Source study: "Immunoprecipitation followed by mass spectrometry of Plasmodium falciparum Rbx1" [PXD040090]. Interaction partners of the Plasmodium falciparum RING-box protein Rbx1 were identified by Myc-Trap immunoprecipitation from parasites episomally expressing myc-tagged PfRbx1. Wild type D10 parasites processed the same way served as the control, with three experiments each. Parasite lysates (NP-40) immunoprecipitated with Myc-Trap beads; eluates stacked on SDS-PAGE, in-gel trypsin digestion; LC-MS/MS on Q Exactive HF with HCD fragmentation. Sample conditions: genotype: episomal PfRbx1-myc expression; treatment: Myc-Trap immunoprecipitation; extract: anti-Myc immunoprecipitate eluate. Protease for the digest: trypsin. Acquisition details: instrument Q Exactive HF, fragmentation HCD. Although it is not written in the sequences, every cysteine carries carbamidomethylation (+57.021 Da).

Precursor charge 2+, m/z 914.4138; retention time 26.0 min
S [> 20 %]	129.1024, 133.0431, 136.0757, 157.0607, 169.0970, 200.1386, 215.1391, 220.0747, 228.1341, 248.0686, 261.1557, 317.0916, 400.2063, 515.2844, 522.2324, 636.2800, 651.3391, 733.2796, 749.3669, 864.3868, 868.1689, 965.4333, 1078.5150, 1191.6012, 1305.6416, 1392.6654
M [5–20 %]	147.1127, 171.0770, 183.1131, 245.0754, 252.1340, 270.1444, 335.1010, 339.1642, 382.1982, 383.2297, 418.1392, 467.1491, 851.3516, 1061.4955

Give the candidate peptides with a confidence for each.
- CSSTSNLLTDINCTNK | very strong

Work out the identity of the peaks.
  129.10 y(1)-H2O
  133.04 a(1)
  147.11 y(1)
  200.14 int NL-CO
  215.14 int LT
  220.07 a(2)
  228.13 int NL
  248.07 b(2)
  261.16 y(2)
  317.09 b(3)-H2O
  335.10 b(3)
  418.14 b(4)-H2O
  522.23 y(4)
  636.28 y(5)
  733.28 b(7)-NH3
  749.37 y(6)
  864.39 y(7)
  965.43 y(8)
  1061.50 y(9)-NH3
  1078.52 y(9)
  1191.60 y(10)
  1305.64 y(11)
  1392.67 y(12)

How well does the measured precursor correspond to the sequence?
From the calculated m/z, 914.4142, an error of -0.4 ppm follows.

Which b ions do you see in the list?
b2 and b3.

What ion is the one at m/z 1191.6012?
Assignment for m/z 1191.6012: y(10), i.e. the last 10 residues (LLTDINCTNK), charge 1+.

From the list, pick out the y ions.
y1, y2, y4, y5, y6, y7, y8, y9, y10, y11 and y12.